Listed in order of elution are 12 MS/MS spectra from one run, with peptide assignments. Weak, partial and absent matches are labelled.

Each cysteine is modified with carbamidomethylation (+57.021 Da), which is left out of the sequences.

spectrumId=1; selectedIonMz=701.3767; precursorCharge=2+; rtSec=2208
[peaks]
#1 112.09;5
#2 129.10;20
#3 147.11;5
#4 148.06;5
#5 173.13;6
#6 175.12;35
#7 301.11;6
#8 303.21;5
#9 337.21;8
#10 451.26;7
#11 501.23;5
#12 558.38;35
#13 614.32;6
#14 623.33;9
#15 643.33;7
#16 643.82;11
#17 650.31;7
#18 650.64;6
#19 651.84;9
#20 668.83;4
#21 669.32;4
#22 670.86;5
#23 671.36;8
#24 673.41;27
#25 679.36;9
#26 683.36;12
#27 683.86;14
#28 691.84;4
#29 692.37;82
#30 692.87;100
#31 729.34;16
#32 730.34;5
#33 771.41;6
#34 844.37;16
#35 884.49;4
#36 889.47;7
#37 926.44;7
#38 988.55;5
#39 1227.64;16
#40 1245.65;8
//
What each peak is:
mz,ion
175.12,y1 +R
558.38,y4 +KVR
673.41,y5 +D
451.26,y7(2+) +LD
1245.65,y10 +TNE
623.33,y10(2+)
651.84,y11(2+) +G
501.23,b5
614.32,b6 +L
729.34,b7 +D
844.37,b8 +D
1227.64,b11 +KVR
771.41,y6-17
884.49,y7-17
643.33,y11-17(2+)
129.10,a2
692.37,precursor-18(2+)
692.87,precursor-17(2+)
112.09,R-17 immonium
Assignment: VGTNELDDKVRR, firm, 99%

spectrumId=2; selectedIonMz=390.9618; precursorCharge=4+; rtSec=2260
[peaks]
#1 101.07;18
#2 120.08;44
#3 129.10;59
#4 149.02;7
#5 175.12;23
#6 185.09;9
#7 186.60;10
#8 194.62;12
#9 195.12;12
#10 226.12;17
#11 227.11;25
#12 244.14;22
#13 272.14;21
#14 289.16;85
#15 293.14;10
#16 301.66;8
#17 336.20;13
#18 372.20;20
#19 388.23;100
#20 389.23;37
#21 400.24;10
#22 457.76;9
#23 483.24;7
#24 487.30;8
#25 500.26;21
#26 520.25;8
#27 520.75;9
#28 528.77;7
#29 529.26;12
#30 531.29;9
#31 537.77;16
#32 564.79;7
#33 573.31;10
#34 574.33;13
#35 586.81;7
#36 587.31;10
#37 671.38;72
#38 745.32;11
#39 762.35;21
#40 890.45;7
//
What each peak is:
mz,ion
175.12,y1 +R
289.16,y2 +N
388.23,y3 +V
194.62,y3(2+)
487.30,y4 +V
574.33,y5 +S
671.38,y6 +P
336.20,y6(2+)
400.24,y7(2+) +K
457.76,y8(2+) +D
531.29,y9(2+) +F
244.14,b2 +SR
372.20,b3 +Q
186.60,b3(2+)
500.26,b4 +Q
762.35,b6 +FD
890.45,b7 +K
537.77,b9(2+) +PS
587.31,b10(2+) +V
272.14,y2-17
586.81,y10-17(2+)
227.11,b2-17
483.24,b4-17
528.77,b9-18(2+)
529.26,b9-17(2+)
185.09,internal-PS
101.07,Q immonium
120.08,F immonium
Assignment: SRQQFDKPSVVNR, firm, 99%

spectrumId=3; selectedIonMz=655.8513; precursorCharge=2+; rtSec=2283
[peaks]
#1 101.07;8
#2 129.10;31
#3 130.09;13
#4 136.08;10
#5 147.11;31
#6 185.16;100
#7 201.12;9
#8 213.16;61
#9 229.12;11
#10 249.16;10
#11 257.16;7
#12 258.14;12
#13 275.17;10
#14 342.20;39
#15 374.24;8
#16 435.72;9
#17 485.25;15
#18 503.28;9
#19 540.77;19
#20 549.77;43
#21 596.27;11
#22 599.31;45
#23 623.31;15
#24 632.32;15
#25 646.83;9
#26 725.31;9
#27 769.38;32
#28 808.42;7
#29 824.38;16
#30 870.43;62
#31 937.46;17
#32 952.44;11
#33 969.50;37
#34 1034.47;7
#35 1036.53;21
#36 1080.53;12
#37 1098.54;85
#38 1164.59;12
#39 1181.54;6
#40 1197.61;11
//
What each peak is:
mz,ion
147.11,y1 +K
275.17,y2 +Q
374.24,y3 +V
503.28,y4 +E
632.32,y5 +E
769.38,y6 +H
870.43,y7 +T
435.72,y7(2+)
969.50,y8 +V
485.25,y8(2+)
1098.54,y9 +E
549.77,y9(2+)
1197.61,y10 +V
599.31,y10(2+)
213.16,b2 +IV
342.20,b3 +E
808.42,b7
937.46,b8 +E
1036.53,b9 +V
1164.59,b10 +Q
129.10,y1-18
130.09,y1-17
257.16,y2-18
258.14,y2-17
1080.53,y9-18
540.77,y9-18(2+)
185.16,a2
201.12,internal-VT
229.12,internal-VE
101.07,Q immonium
Assignment: IVEVTHEEVQK, firm, 99%

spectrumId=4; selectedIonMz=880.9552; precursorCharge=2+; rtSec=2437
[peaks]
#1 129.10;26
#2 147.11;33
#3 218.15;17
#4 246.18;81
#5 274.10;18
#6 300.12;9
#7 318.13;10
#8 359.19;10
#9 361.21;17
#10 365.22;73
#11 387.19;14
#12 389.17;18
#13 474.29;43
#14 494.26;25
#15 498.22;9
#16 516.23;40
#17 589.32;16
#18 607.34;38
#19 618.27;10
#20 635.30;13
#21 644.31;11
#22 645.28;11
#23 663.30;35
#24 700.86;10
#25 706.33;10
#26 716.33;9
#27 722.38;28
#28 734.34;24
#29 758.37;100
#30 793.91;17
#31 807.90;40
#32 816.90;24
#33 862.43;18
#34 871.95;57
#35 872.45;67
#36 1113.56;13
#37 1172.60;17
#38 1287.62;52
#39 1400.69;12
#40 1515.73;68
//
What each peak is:
mz,ion
147.11,y1 +K
246.18,y2 +V
361.21,y3 +D
474.29,y4 +L
589.32,y5 +D
318.13,b3 +STE
389.17,b4 +A
1172.60,b10
1287.62,b11 +D
644.31,b11(2+)
1400.69,b12 +L
700.86,b12(2+)
1515.73,b13 +D
758.37,b13(2+)
807.90,b14(2+) +V
129.10,y1-18
300.12,b3-18
635.30,b11-18(2+)
871.95,precursor-18(2+)
872.45,precursor-17(2+)
Assignment: STEALEERQKDLDVK, firm, 99%

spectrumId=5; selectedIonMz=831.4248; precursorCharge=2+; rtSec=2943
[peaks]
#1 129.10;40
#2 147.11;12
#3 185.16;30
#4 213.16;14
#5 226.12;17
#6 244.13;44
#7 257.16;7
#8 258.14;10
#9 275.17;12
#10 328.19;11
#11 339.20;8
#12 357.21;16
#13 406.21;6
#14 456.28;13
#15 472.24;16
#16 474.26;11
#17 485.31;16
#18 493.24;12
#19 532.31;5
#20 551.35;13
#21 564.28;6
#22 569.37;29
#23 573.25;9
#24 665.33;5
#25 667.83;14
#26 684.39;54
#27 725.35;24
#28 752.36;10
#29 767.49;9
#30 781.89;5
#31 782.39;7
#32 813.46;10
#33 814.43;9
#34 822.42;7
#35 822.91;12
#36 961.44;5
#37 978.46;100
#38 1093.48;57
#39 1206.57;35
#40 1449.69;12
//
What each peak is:
mz,ion
147.11,y1 +K
275.17,y2 +Q
406.21,y3 +M
493.24,y4 +S
564.28,y5 +A
665.33,y6 +T
752.36,y7 +S
978.46,y9 +PE
1093.48,y10 +D
1206.57,y11 +L
667.83,y12(2+) +K
1449.69,y13 +D
725.35,y13(2+)
781.89,y14(2+) +I
213.16,b2 +VI
328.19,b3 +D
456.28,b4 +K
569.37,b5 +L
684.39,b6 +D
129.10,y1-18
257.16,y2-18
258.14,y2-17
961.44,y9-17
551.35,b5-18
185.16,a2
822.42,precursor-18(2+)
822.91,precursor-17(2+)
244.13,internal-DK
357.21,internal-IDK
472.24,internal-DKLD
573.25,internal-PESTAS
782.39,y14(2+) iso1
Assignment: VIDKLDPESTASMQK, firm, 99%

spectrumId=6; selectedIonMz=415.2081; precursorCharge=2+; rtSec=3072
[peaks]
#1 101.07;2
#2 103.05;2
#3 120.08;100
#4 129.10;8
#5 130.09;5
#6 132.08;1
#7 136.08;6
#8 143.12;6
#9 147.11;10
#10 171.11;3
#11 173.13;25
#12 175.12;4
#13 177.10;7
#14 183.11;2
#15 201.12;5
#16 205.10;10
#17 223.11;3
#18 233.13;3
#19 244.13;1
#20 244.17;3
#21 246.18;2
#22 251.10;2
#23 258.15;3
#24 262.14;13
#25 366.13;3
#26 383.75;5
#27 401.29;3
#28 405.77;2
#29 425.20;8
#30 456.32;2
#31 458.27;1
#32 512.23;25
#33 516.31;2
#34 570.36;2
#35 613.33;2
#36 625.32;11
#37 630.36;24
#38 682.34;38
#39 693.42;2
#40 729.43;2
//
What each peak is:
mz,ion
147.11,y1 +K
262.14,y2 +D
425.20,y3 +Y
512.23,y4 +S
625.32,y5 +I
682.34,y6 +G
205.10,b2 +FG
129.10,y1-18
130.09,y1-17
244.13,y2-18
177.10,a2
143.12,internal-GI-28
171.11,internal-GI
223.11,internal-SY-28
251.10,internal-SY
258.15,internal-GIS
366.13,internal-SYD
120.08,F immonium
136.08,Y immonium
Assignment: FGISYDK, firm, 99%
Likely also present: TVNDLLR [z=2] - y1 175.12, b2 201.12, y3 401.29, y4 516.31, y5 630.36, y6 729.43

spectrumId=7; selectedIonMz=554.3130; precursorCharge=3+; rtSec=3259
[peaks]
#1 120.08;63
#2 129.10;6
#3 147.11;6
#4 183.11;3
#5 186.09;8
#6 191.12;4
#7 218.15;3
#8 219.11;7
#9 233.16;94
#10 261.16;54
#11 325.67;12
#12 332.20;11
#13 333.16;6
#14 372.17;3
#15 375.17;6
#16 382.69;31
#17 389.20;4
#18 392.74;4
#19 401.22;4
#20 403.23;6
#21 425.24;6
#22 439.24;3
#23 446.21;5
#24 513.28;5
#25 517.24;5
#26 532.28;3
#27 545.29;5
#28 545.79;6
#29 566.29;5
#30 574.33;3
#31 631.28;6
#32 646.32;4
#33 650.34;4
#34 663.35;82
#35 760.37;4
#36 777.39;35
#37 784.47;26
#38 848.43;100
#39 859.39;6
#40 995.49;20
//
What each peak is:
mz,ion
574.33,y5
784.47,y7 +PL
392.74,y7(2+)
513.28,b5
650.34,b6 +H
325.67,b6(2+)
382.69,b7(2+) +N
439.24,b8(2+) +I
191.12,b4-17(2+)
Assignment: RGAIDHNIPLITNAR, good, 90%
Likely also present: LFANPYNAAK [z=2] - y1 147.11, y2 218.15, b2 261.16, b3 332.20, y4 403.23, y5 566.29, y6 663.35, y7 777.39, y8 848.43, y9 995.49

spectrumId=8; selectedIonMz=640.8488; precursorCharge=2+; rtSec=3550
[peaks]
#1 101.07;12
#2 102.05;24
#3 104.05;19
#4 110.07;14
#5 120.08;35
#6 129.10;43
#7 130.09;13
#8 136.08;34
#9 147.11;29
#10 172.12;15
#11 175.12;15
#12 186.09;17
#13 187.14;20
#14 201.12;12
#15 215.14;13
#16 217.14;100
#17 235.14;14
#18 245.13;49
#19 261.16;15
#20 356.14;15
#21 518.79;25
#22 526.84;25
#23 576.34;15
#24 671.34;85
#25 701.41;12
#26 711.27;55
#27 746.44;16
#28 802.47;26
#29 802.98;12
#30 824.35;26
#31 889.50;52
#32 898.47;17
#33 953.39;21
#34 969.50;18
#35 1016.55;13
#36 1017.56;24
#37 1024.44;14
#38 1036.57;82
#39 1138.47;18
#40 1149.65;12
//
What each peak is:
mz,ion
147.11,y1 +K
802.47,y7
889.50,y8 +S
1036.57,y9 +F
518.79,y9(2+)
1149.65,y10 +L
245.13,b2 +ML
129.10,y1-18
130.09,y1-17
217.14,a2
102.05,E immonium
104.05,M immonium
120.08,F immonium
Assignment: MLFSGEEVLKK, firm, 99%
Likely also present: TEHGGNDLEANIPTYYK [z=3] - y5 671.34, b7 711.27, b8 824.35, y7 898.47, b9 953.39, y8 969.50, b10 1024.44, b11 1138.47

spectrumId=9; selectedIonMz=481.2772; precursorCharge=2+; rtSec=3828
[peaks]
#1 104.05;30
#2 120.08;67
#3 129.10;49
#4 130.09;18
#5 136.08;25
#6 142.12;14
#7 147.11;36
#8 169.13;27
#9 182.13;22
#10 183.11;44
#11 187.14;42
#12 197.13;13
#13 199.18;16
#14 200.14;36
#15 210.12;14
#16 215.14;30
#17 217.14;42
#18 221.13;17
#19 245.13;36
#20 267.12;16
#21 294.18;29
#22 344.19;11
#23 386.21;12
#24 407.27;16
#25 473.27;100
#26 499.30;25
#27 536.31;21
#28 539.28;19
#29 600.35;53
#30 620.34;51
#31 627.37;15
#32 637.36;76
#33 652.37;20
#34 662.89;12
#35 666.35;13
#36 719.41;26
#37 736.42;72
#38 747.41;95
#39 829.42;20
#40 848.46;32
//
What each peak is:
mz,ion
386.21,y3 +NPR
499.30,y4 +I
600.35,y5 +T
747.41,y6 +F
848.46,y7 +T
215.14,b2 +LT
197.13,b2-18
187.14,a2
120.08,F immonium
Assignment: LTFTINPR, firm, 99%

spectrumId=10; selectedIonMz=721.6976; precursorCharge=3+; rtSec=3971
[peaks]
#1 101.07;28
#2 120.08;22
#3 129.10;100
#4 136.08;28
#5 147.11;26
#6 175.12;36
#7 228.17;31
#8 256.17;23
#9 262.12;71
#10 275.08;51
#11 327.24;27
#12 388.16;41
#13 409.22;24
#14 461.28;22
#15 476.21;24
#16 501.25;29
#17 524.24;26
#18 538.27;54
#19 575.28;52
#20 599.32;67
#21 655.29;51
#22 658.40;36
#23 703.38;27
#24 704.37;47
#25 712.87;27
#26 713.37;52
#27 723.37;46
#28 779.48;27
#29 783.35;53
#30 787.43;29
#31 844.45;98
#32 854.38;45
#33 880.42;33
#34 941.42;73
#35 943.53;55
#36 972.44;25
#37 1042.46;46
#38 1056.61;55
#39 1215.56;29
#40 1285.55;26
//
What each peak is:
mz,ion
175.12,y1 +R
409.22,y3 +AY
524.24,y4 +D
655.29,y5 +M
783.35,y6 +Q
854.38,y7 +A
941.42,y8 +S
1042.46,y9 +T
1285.55,y11 +NE
228.17,b2 +VK
327.24,b3 +V
779.48,b8
101.07,Q immonium
136.08,Y immonium
Assignment: VKVPGNALVNETSAQMDAYR, firm, 99%

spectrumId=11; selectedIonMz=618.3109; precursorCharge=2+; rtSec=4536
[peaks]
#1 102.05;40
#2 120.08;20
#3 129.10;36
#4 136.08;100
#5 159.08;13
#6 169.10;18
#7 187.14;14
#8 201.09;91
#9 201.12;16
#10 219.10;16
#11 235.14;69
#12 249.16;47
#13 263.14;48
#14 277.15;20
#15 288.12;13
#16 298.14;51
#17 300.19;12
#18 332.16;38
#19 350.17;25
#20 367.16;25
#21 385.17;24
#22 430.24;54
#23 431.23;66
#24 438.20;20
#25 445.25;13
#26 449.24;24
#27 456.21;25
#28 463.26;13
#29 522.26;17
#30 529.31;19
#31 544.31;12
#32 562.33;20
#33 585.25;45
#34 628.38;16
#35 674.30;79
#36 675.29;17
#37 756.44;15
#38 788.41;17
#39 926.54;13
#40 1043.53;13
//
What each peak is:
mz,ion
219.10,y2 +EA
674.30,y7
263.14,b2 +YV
350.17,b3 +S
449.24,b4 +V
562.33,b5 +I
201.09,y2-18
332.16,b3-18
431.23,b4-18
544.31,b5-18
235.14,a2
159.08,internal-SA
169.10,internal-PA
288.12,internal-AES
298.14,internal-PAE
300.19,internal-SVI
385.17,internal-PAES
456.21,internal-PAESA
585.25,internal-PAESAE
102.05,E immonium
136.08,Y immonium
Assignment: YVSVIPAESAEA, good, 90%

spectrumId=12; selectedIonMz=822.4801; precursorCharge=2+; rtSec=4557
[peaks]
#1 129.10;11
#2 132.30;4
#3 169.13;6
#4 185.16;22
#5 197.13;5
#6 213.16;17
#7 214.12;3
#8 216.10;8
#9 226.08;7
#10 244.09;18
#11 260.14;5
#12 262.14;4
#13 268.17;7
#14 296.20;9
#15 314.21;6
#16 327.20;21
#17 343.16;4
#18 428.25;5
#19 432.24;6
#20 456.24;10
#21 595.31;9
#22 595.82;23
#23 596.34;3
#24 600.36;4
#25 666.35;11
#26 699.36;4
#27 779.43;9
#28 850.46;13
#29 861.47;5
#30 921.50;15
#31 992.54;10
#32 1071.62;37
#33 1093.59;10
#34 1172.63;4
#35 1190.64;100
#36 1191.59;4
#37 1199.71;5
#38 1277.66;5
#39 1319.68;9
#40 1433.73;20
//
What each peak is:
mz,ion
1071.62,y10
1199.71,y11 +K
600.36,y11(2+)
314.21,b3 +LSL
428.25,y8-18(2+)
296.20,b3-18
Assignment: LSLMKPTSIIINTGR, tentative, 55%; else LSLMKPTSILINTGR, speculative, 5%
Likely also present: IVNEPTAAALAYGLDK [z=2] - b2 213.16, y2 262.14, b3 327.20, y4 432.24, b4 456.24, y5 595.31, y6 666.35, y7 779.43, y8 850.46, y9 921.50, y10 992.54, y11 1093.59, y12 1190.64, y13 1319.68, y14 1433.73

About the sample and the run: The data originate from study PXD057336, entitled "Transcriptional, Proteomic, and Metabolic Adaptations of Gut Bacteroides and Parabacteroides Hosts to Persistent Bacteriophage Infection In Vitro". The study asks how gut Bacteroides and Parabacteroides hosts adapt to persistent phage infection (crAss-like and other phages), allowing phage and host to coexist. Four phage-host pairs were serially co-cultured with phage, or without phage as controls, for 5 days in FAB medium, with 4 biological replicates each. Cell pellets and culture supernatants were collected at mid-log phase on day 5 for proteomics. Peptides were produced with trypsin as the protease. Fragmentation: HCD; instrument: Orbitrap Exploris 480.